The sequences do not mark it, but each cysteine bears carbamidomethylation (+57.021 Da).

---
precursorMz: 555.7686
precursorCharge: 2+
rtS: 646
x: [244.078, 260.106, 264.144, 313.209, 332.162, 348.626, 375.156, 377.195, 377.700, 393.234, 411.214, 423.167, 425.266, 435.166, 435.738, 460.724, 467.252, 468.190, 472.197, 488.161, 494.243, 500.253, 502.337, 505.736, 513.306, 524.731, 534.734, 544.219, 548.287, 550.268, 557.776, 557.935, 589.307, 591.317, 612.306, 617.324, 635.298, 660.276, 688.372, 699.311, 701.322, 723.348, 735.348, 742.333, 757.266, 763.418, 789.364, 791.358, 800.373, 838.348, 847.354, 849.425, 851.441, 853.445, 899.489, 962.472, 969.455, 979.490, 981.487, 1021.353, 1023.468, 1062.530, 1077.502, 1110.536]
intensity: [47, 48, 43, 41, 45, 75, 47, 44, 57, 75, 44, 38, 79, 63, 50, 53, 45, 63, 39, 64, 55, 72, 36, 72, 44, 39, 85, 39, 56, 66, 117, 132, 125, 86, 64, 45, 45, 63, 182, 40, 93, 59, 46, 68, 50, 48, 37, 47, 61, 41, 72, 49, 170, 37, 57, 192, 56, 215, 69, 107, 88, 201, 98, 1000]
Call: MQYVGNDRK
Est. probability: 99%
Also possible: nothing close
Modifications: none; Molecular formula: C46H75N15O15S; Theoretical neutral mass: 1109.5288 Da; Precursor error: -5.5 ppm; Matched intensity: 36%; Bond coverage: 4 of 8; Neutral mass: 1109.523 Da
Assignments: 260.106 (b2) | 423.167 (b3) | 589.307 (y5) | 688.372 (y6) | 851.441 (y7) | 962.472 (y8-NH3) | 979.490 (y8) | 1110.536 (p)

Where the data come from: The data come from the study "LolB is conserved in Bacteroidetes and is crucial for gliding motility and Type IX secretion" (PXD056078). Source species: Flavobacterium johnsoniae. Protein digestion was performed with trypsin. The mass spectrometer was timsTOF Pro.